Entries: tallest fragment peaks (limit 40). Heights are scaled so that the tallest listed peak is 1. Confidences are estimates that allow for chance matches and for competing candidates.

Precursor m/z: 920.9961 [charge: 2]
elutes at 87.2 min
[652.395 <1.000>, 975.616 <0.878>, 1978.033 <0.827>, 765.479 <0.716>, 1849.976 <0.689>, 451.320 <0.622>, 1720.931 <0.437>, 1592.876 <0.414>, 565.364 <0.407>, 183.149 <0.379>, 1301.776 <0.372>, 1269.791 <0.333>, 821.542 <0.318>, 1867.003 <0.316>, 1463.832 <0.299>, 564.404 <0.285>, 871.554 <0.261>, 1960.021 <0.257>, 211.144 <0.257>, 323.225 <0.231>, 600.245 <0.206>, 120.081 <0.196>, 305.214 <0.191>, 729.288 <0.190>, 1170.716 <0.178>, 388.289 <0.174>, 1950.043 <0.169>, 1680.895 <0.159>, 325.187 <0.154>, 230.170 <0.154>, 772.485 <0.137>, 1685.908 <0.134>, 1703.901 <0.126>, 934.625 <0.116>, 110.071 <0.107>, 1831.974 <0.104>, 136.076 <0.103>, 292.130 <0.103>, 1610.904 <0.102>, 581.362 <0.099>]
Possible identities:
1. SGFIEEDELGSILK(tmtpro) - 0.85
Monoisotopic mass: 1839.9791 Da | Precursor mass error: -0.8 ppm | Explained intensity: 15% | Bonds covered: 5 of 13 | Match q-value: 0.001 | Residues the ladder does not order: S1-F3, I4-E8, G10-I12
Fragment annotation:
[652.395 <1.000> "n/a", 975.616 <0.878> "n/a", 1978.033 <0.827> "n/a", 765.479 <0.716> "n/a", 1849.976 <0.689> "n/a", 451.320 <0.622> "y1", 1720.931 <0.437> "n/a", 1592.876 <0.414> "n/a", 565.364 <0.407> "n/a", 183.149 <0.379> "n/a", 1301.776 <0.372> "n/a", 1269.791 <0.333> "n/a", 821.542 <0.318> "y5", 1867.003 <0.316> "n/a", 1463.832 <0.299> "n/a", 564.404 <0.285> "y2", 871.554 <0.261> "n/a", 1960.021 <0.257> "n/a", 211.144 <0.257> "n/a", 323.225 <0.231> "n/a", 600.245 <0.206> "n/a", 120.081 <0.196> "Imm-F", 305.214 <0.191> "cleaved tag", 729.288 <0.190> "n/a", 1170.716 <0.178> "n/a", 388.289 <0.174> "n/a", 1950.043 <0.169> "n/a", 1680.895 <0.159> "n/a", 325.187 <0.154> "n/a", 230.170 <0.154> "n/a", 772.485 <0.137> "n/a", 1685.908 <0.134> "n/a", 1703.901 <0.126> "n/a", 934.625 <0.116> "y6", 110.071 <0.107> "n/a", 1831.974 <0.104> "n/a", 136.076 <0.103> "n/a", 292.130 <0.103> "b3", 1610.904 <0.102> "n/a", 581.362 <0.099> "n/a"]

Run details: Taxon: Rattus norvegicus. Conditions of this sample: material: hippocampus; time: young adult (8 weeks old at start); tmt mix: ethanol gavage and water gavage rats; fraction: 13. Proteins were digested with trypsin. Instrument of acquisition: Q Exactive HF.